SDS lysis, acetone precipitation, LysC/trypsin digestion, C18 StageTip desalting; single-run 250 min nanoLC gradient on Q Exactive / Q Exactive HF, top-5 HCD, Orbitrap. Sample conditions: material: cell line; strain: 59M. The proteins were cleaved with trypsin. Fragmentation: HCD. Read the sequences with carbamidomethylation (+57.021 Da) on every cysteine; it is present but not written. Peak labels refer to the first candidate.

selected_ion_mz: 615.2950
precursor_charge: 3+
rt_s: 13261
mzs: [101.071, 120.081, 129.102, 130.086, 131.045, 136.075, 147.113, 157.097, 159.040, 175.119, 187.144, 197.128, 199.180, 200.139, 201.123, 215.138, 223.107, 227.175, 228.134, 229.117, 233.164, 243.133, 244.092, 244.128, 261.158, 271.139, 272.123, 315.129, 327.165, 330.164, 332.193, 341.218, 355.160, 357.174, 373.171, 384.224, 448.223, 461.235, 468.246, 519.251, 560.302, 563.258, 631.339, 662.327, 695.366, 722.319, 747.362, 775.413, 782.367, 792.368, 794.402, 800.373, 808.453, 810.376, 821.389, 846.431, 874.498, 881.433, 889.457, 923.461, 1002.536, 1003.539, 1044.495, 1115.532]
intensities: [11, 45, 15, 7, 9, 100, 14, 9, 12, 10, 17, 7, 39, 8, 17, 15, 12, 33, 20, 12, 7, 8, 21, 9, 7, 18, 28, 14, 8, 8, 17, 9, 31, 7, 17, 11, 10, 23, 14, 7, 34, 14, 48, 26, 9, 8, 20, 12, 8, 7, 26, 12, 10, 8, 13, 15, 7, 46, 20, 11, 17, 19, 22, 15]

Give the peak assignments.
147.11 y1 | 332.19 y3 | 461.24 y4 | 560.30 y5 | 631.34 y6 | 794.40 y7 | 881.43 y8 | 1044.50 y9 | 1115.53 y10 | 159.04 b1 | 272.12 b2 | 373.17 b3 | 800.37 b7 | 129.10 y1-H2O | 130.09 y1-NH3 | 200.14 y2-H2O | 201.12 y2-NH3 | 355.16 b3-H2O | 468.25 b4-H2O | 782.37 b7-H2O | 131.05 a1 | 244.13 a2 | 187.14 internal LT-CO | 197.13 internal LT-H2O | 215.14 internal LT | 229.12 internal LD | 244.09 internal DQ | 315.13 internal DQA | 330.16 internal TLD | 357.17 internal LDQ | 101.07 imm. Q | 136.08 imm. Y

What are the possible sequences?
#1 (+43.01)-DLTLDQAYSYAVENAK: confident

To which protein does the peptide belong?
Tryptophan--tRNA ligase, cytoplasmic (WARS1, P23381), residues 205 to 220.